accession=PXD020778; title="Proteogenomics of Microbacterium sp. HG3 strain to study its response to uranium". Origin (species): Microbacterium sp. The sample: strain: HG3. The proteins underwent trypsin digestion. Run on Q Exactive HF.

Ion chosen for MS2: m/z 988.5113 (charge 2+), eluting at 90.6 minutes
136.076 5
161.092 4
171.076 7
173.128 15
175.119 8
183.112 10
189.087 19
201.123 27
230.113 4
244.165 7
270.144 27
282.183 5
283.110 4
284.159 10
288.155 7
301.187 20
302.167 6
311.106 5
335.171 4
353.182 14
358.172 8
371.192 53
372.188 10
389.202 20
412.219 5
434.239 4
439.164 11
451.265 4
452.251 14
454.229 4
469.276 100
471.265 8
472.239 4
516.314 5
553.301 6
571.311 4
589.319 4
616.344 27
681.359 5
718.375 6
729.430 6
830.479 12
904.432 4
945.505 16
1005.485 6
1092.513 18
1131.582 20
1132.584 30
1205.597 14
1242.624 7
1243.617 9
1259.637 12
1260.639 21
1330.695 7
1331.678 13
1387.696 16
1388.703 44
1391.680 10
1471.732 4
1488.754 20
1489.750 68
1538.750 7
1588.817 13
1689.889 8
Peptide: STVTVTGAQWDTLFPAGPK (confidence 99%)
Mods: none; Molecular formula: C90H138N22O28; Theoretical neutral mass: 1975.0051 Da; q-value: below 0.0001; Observed mass: 1975.008 Da
Matched peaks:
136.076 5 unknown
161.092 4 a2
171.076 7 b2-H2O
173.128 15 int TV-CO
175.119 8 unknown
183.112 10 int TV-H2O
189.087 19 b2
201.123 27 int TV
230.113 4 int TGA
244.165 7 y2
270.144 27 b3-H2O
282.183 5 unknown
283.110 4 unknown
284.159 10 y3-NH3
288.155 7 b3
301.187 20 y3
302.167 6 unknown
311.106 5 unknown
335.171 4 unknown
353.182 14 unknown
358.172 8 int TGAQ
371.192 53 b4-H2O
372.188 10 unknown
389.202 20 b4
412.219 5 unknown
434.239 4 unknown
439.164 11 unknown
451.265 4 unknown
452.251 14 y5-NH3
454.229 4 unknown
469.276 100 y5
471.265 8 unknown
472.239 4 unknown
516.314 5 unknown
553.301 6 unknown
571.311 4 b6-H2O
589.319 4 b6
616.344 27 y6
681.359 5 unknown
718.375 6 unknown
729.430 6 y7
830.479 12 y8
904.432 4 unknown
945.505 16 y9
1005.485 6 unknown
1092.513 18 unknown
1131.582 20 y10
1132.584 30 unknown
1205.597 14 unknown
1242.624 7 y11-NH3
1243.617 9 y11-NH3 iso1
1259.637 12 y11
1260.639 21 unknown
1330.695 7 unknown
1331.678 13 unknown
1387.696 16 y13
1388.703 44 unknown
1391.680 10 unknown
1471.732 4 y14-NH3
1488.754 20 y14
1489.750 68 unknown
1538.750 7 unknown
1588.817 13 unknown
1689.889 8 unknown